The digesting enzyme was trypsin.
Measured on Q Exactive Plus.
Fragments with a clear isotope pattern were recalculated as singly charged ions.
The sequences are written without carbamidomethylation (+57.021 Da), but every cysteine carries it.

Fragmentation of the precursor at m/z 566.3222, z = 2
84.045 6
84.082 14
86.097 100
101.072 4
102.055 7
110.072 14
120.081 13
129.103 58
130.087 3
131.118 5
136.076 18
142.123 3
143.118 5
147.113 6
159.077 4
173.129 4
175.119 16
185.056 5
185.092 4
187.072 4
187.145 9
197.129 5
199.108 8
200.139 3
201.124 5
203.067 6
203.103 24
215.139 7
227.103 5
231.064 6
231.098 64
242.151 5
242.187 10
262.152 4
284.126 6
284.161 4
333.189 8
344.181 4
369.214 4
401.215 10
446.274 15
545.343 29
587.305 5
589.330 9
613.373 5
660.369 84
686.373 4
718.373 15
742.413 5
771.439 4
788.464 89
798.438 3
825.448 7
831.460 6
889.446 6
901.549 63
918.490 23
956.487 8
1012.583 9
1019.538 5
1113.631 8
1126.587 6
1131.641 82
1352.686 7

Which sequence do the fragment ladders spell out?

Since the precursor at m/z 566.3222 has charge 2+, its neutral mass is 1130.630 Da.

y series from the C-terminal end, starting value H2O + H+ (19.018):
y1 175.119: +156.101 = R
y2 262.152: +87.033 = S
y3 333.189: +71.037 = A
y4 446.274: +113.085 = L/I
y5 545.343: +99.069 = V
y6 660.369: +115.026 = D
y7 788.464: +128.095 = K
y8 901.549: +113.085 = L/I
Delta (MH+ - last y): 230.09 = tentatively E + T, order unknown

b fragments, read from the N-terminus, starting with one proton (1.007):
b2 231.098: +230.091 = tentatively E + T, or M + V, order unknown
b3 344.181: +113.083 = L/I
b5 587.305: +243.124 = tentatively D + K, or R + S, order unknown
b6 686.373: +99.068 = V

These steps get as far as (230.091 Da)LKDVLASR, leaving the gaps open. Each L may be isoleucine.

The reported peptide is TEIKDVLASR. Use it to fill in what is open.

230.091 = TE (calculated 230.090)
Total: 1130.630 Da calculated, 1130.630 Da from the precursor.

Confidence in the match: 99%
Assigned peaks: {"84.045": "immonium E-H2O", "84.082": "immonium K-NH3", "86.097": "immonium L/I", "102.055": "immonium E", "159.077": "int(AS)", "175.119": "y1+", "203.103": "a2+", "231.098": "b2+", "242.187": "int(IK)", "262.152": "y2+", "333.189": "y3+", "344.181": "b3+", "446.274": "y4+", "545.343": "y5+", "587.305": "b5+", "660.369": "y6+", "686.373": "b6+", "771.439": "y7-NH3+", "788.464": "y7+", "901.549": "y8+", "1012.583": "y9-H2O+", "1131.641": "p+"}